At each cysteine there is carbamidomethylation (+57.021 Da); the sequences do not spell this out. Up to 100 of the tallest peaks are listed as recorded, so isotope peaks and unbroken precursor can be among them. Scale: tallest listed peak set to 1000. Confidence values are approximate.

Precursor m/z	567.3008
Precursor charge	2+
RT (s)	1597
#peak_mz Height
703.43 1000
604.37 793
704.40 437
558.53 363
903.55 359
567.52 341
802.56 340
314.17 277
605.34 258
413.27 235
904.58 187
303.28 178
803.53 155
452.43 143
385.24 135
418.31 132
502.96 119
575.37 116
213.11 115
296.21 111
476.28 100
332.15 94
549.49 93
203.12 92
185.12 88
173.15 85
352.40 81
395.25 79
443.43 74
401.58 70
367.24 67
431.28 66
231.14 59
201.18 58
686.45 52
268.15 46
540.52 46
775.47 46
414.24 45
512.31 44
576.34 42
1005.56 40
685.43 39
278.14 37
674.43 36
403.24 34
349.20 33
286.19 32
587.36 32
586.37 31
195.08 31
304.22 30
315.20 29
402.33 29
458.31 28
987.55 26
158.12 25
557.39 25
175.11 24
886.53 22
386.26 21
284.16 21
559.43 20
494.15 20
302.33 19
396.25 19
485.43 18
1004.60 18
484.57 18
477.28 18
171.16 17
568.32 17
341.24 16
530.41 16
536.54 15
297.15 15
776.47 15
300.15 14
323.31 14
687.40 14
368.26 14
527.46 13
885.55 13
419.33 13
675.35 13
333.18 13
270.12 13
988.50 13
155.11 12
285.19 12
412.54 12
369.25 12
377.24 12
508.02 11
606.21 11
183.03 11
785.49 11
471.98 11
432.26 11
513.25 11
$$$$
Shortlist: {"ETTVVWDRK": "almost certain"}
Precursor mass error: -0.6 ppm
Bonds covered: 7 of 8
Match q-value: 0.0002
Neutral mass: 1132.587 Da
Residues the ladder does not order: R8-K9
Fragment annotation: 703.43 (y5), 604.37 (y4), 704.40 (y5 M+1), 558.53 (parent-H2O^2), 903.55 (y7), 802.56 (y6), 314.17 (b3-H2O), 605.34 (y4 M+1), 413.27 (b4-H2O), 904.58 (y7 M+1), 303.28 (y2), 803.53 (y6 M+1), 452.43 (y7^2), 418.31 (y3), 502.96 (y8^2), 213.11 (b2-H2O), 332.15 (b3), 203.12 (a2), 352.40 (y5^2), 431.28 (b4), 231.14 (b2), 686.45 (y5-NH3), 414.24 (b4-H2O M+1), 512.31 (b5-H2O), 685.43 (y5-H2O), 403.24 (a4), 286.19 (y2-NH3), 587.36 (y4-NH3), 586.37 (y4-H2O), 886.53 (y7-NH3), 687.40 (y5-NH3 M+1), 419.33 (y3 M+1), 432.26 (b4 M+1), 513.25 (b5-H2O M+1)

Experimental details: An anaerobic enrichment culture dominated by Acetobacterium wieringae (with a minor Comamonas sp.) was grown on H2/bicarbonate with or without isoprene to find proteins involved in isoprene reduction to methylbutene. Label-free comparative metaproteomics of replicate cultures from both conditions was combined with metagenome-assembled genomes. Sample conditions: organism: enrichment culture (Acetobacterium wieringae and Comamonas sp.); material: cells; medium: H2/bicarbonate minimal medium; treatment: isoprene; time: 10 days. The digesting enzyme was trypsin. Run on Orbitrap Fusion Lumos, fragmented with HCD. Fragment masses are of low resolution, good to about 0.5 m/z.